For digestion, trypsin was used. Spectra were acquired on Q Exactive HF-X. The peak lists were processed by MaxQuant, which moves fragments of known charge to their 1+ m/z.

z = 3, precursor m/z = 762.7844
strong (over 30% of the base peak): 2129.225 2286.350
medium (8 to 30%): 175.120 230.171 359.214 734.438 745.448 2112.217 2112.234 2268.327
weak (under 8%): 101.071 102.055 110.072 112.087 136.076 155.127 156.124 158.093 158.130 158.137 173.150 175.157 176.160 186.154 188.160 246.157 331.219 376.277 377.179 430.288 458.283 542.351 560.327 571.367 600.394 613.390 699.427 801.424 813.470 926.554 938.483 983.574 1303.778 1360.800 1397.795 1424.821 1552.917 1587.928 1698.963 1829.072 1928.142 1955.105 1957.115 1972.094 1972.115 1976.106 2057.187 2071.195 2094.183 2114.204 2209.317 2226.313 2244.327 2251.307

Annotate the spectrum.
- 175.120: y1 +R
- 377.179: y3 +SD
- 734.438: y4 +K(+229.16)
- 1303.778: y7 +PK(+229.16)D
- 1360.800: y8 +G
- 1587.928: y10 +NL
- 1829.072: y12 +LQ
- 1928.142: y13 +V
- 359.214: b1 +(+229.16)-E
- 458.283: b2 +V
- 571.367: b3 +L
- 699.427: b4 +Q
- 813.470: b5 +N
- 926.554: b6 +L
- 983.574: b7 +G
- 1552.917: b10 +PK(+229.16)D
- 2112.234: b13 +K(+229.16)SD
- 158.093: y1-NH3
- 1698.963: y11-NH3
- 331.219: a1
- 430.288: a2
- 2286.350: prec
- 560.327: int. DK(+229.16)S
- 101.071: Imm-Q
- 102.055: Imm-E
- 112.087: Imm-R-NH3
- 230.171: intact tag

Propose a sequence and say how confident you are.
(+229.16)-EVLQNLGPK(+229.16)DK(+229.16)SDR, probability 99%

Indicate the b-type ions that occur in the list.
b1, b2, b3, b4, b5, b6, b7, b10 and b13.